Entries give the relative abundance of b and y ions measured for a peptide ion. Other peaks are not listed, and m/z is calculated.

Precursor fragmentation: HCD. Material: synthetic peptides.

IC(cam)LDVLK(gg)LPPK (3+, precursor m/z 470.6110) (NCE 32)
147.113	12	y1
244.166	36	y2
274.122	25	b2
341.218	100	y3
454.302	16	y4
502.233	12	b4
601.301	15	b5
696.440	10	y5
714.385	5	b6
809.524	5	y6
956.523	3	b7
1023.620	8	y8

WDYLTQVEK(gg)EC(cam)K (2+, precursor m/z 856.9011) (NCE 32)
147.113	11	y1
302.114	98	b2
307.143	27	y2
436.186	15	y3
465.177	59	b3
678.324	33	y4
679.309	13	b5
807.367	56	y5
906.435	60	y6
1034.494	29	y7
1035.478	7	b8
1135.541	100	y8
1248.625	31	y9
1411.689	16	y10
1526.716	9	y11

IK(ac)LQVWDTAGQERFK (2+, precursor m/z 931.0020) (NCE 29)
147.113	2	y1
284.197	100	b2
294.181	3	y2
397.281	37	b3
450.282	8	y3
525.340	21	b4
579.325	4	y4
619.302	1	y10++
624.408	15	b5
668.836	3	y11++
707.383	3	y5
732.865	4	y12++
764.405	17	y6
789.407	14	y13++
810.487	3	b6
835.442	12	y7
874.460	13	y14++
925.514	4	b7
936.490	40	y8
1051.517	32	y9
1237.596	67	y10
1336.664	33	y11
1464.723	21	y12
1577.807	25	y13

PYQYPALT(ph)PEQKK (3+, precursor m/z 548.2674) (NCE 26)
147.113	45	y1
261.123	53	b2
315.184	96	y5++
389.182	46	b3
546.278	66	y9++
552.245	77	b4
627.810	42	y10++
629.362	100	y5
691.839	19	y11++
720.335	92	b6
773.371	46	y12++
833.419	22	b7
923.460	15	y7
1091.550	24	y9

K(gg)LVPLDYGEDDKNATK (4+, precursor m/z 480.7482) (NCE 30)
147.113	23	y1
248.160	8	y2
319.198	4	y3
338.685	12	y6++
356.229	53	b2
396.198	4	y7++
433.241	8	y4
455.298	75	b3
489.230	100	y9++
552.350	15	b4
570.762	40	y10++
628.276	60	y11++
676.362	14	y6
684.818	34	y12++
733.344	75	y13++
791.389	17	y7
977.453	31	y9
1140.517	7	y10
1255.544	9	y11

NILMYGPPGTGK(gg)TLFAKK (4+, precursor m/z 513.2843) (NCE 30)
147.113	8	y1
228.134	13	b2
275.208	4	y2
341.218	11	b3
346.245	3	y3
421.247	2	y11+++
453.598	18	y12+++
472.259	5	b4
493.313	6	y4
503.806	2	y8++
554.330	5	y9++
582.840	10	y10++
631.367	100	y11++
679.893	39	y12++
692.344	11	b6
707.445	4	y6
708.404	29	y13++
779.408	2	b14++
789.936	28	y14++
855.456	5	y15++
1006.604	2	y8
1107.652	2	y9
1164.674	2	y10
1261.726	5	y11

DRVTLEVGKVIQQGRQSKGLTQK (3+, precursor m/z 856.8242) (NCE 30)
147.113	57	y1
272.135	29	b2
275.171	43	y2
376.219	86	y3
546.325	57	y5
549.319	71	b10++
605.861	29	b11++
714.378	57	b6
736.421	29	y13++
813.446	71	b7
840.481	29	b15++
870.468	43	b8
928.047	14	y17++
998.563	14	b9
1012.074	100	b18++
1040.585	43	b19++
1097.127	86	b20++
1097.631	71	b10
1099.634	29	y20++
1102.633	14	y10
1147.651	29	b21++
1149.169	29	y21++

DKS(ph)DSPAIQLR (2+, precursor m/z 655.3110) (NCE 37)
175.119	78	y1
244.129	61	b2
288.203	11	y2
416.262	19	y3
529.346	14	y4
600.383	16	y5
697.436	100	y6
784.468	100	y7
899.495	53	y8

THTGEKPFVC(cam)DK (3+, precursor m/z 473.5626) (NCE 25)
147.113	6	y1
239.114	58	b2
262.140	2	y2
340.162	8	b3
376.190	5	b7++
383.184	53	y6++
397.183	2	b4
422.170	6	y3
447.231	4	y7++
449.725	2	b8++
499.259	2	b9++
521.239	10	y4
526.226	11	b5
540.263	16	y9++
590.787	100	y10++
636.788	7	b11++
654.321	7	b6
659.316	2	y11++
668.307	9	y5
765.360	23	y6

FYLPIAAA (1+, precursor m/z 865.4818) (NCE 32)
232.129	18	y3
311.139	71	b2
424.223	13	b3
442.266	100	y5
521.276	13	b4
555.350	8	y6
705.397	7	b6